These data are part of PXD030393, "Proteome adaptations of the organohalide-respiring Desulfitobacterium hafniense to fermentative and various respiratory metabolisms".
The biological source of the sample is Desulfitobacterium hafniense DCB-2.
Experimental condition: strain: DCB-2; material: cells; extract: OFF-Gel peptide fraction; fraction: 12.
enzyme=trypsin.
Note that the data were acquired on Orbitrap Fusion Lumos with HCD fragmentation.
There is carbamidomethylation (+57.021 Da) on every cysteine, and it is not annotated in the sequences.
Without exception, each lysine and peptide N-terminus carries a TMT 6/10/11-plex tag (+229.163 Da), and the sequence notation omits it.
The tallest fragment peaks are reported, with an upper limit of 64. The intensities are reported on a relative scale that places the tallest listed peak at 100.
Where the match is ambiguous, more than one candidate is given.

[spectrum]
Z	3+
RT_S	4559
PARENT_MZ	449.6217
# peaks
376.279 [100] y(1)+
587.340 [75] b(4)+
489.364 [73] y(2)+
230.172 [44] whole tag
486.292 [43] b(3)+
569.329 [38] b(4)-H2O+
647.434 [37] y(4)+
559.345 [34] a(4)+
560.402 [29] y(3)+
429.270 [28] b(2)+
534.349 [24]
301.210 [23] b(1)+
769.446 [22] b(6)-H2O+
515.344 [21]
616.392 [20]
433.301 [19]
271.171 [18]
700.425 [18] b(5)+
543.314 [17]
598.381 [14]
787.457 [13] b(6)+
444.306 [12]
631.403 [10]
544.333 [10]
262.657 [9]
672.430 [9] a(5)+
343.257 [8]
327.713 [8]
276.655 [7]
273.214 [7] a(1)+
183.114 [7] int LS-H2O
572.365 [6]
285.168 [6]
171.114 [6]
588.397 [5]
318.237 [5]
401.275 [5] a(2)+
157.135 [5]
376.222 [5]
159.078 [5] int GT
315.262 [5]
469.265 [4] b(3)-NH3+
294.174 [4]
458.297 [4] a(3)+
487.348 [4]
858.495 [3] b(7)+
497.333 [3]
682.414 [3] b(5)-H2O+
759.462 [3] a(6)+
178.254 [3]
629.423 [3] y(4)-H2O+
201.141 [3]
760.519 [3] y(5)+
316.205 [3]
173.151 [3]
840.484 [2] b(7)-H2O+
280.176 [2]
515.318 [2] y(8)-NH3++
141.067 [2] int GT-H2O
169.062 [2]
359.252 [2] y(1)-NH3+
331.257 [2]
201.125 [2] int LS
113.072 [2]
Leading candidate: AQGTLSALK
Match probability: 99%
Modifications: only the fixed ones
Formula: C54[13C]8H109N13[15N]2O17
Explained intensity: 70%
Cleavages seen: 8 of 8
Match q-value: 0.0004
Source protein: Cobyric acid synthase (cobQ, B8G242)
Location: 100-108
Organism: Desulfitobacterium hafniense
Residues the ladder does not order: none